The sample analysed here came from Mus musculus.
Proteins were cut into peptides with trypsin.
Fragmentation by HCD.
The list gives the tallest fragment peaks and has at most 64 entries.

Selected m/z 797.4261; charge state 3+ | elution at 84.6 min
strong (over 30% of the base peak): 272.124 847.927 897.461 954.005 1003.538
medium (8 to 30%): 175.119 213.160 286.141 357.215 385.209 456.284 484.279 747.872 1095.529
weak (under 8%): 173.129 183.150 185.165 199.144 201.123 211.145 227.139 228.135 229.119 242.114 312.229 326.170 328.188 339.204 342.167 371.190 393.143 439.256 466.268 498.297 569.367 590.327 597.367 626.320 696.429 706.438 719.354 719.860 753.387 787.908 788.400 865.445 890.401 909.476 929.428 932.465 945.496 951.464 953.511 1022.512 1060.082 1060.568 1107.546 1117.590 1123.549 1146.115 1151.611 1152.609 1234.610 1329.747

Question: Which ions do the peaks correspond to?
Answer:
- internal-VT-CO, 173.129
- y_1, 175.119
- internal-LV-CO, 185.165
- internal-VV, 199.144
- internal-VT, 201.123
- internal-LV, 213.160
- internal-NI, 228.135
- internal-DL, 229.119
- internal-PGS, 242.114
- b_3, 272.124
- internal-GDL, 286.141
- internal-VIV, 312.229
- internal-DLV, 328.188
- a_4, 357.215
- b_4, 385.209
- a_5, 456.284
- b_5-H2O, 466.268
- b_5, 484.279
- a_6, 569.367
- b_6, 597.367
- y_11^2+, 626.320
- b_7, 696.429
- y_12^2+, 719.354
- y_12^2+ isotope, 719.860
- y_13^2+, 747.872
- y_15^2+, 847.927
- y_16^2+, 897.461
- y_17-NH3^2+, 945.496
- y_17^2+, 954.005
- y_18^2+, 1003.538
- y_19^2+, 1060.082
- y_10, 1095.529
- y_20^2+, 1117.590
- y_21^2+, 1146.115
- y_11-NH3, 1234.610

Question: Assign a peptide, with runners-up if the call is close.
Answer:
1. VGDLVIVVTGWRPGSGYTNIMR (prob. 0.99)